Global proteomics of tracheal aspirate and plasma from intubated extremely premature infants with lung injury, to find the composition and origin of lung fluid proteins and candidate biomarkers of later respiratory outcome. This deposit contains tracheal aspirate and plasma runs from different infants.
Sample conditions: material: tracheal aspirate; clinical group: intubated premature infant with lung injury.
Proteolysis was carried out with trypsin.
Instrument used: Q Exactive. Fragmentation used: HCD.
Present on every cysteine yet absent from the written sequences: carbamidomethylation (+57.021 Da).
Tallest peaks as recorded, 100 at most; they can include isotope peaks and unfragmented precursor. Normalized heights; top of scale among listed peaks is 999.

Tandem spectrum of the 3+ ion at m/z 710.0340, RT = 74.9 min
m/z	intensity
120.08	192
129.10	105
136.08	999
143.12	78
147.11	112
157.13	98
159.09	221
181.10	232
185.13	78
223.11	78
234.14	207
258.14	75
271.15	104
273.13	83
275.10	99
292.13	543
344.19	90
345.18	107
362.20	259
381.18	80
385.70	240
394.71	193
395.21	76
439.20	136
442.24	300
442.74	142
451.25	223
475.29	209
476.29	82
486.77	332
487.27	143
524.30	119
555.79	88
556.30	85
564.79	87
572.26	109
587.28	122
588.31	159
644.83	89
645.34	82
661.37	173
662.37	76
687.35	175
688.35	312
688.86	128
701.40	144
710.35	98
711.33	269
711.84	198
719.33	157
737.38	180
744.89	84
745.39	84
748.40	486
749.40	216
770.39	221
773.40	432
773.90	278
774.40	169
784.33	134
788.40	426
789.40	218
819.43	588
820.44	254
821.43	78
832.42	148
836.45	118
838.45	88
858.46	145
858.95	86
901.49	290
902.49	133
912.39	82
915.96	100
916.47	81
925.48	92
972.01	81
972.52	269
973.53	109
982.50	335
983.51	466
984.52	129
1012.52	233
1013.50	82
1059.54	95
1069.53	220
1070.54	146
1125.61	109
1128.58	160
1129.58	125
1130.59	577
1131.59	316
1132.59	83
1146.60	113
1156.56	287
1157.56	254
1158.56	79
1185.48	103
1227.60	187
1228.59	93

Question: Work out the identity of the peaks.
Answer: [(147.11, "y(1)+"), (234.14, "y(2)+"), (362.20, "y(3)+"), (475.29, "y(4)+"), (661.37, "y(5)+"), (748.40, "y(6)+"), (819.43, "y(7)+"), (982.50, "y(8)+"), (1069.53, "y(9)+"), (1156.56, "y(10)+"), (1227.60, "y(11)+"), (271.15, "b(2)+"), (524.30, "b(5)+"), (687.35, "b(6)+"), (788.40, "b(7)+"), (394.71, "b(7)++"), (901.49, "b(8)+"), (451.25, "b(8)++"), (972.52, "b(9)+"), (486.77, "b(9)++"), (1146.60, "b(11)+"), (129.10, "y(1)-H2O+"), (344.19, "y(3)-H2O+"), (345.18, "y(3)-NH3+"), (770.39, "b(7)-H2O+"), (385.70, "b(7)-H2O++"), (442.24, "b(8)-H2O++"), (1128.58, "b(11)-H2O+"), (564.79, "b(11)-H2O++"), (157.13, "internal LA-CO"), (185.13, "internal LA"), (136.08, "immonium Y"), (159.09, "immonium W"), (395.21, "b(7)++ isotope"), (442.74, "b(8)-H2O++ isotope"), (476.29, "y(4)+ isotope"), (487.27, "b(9)++ isotope"), (662.37, "y(5)+ isotope"), (749.40, "y(6)+ isotope"), (789.40, "b(7)+ isotope"), (820.44, "y(7)+ isotope"), (821.43, "y(7)+ 2nd isotope"), (902.49, "b(8)+ isotope"), (973.53, "b(9)+ isotope"), (1070.54, "y(9)+ isotope"), (1129.58, "b(11)-H2O+ isotope"), (1157.56, "y(10)+ isotope")]

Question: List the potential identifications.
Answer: NRPGVYTLASSYASWIQSK [very strong, 99%]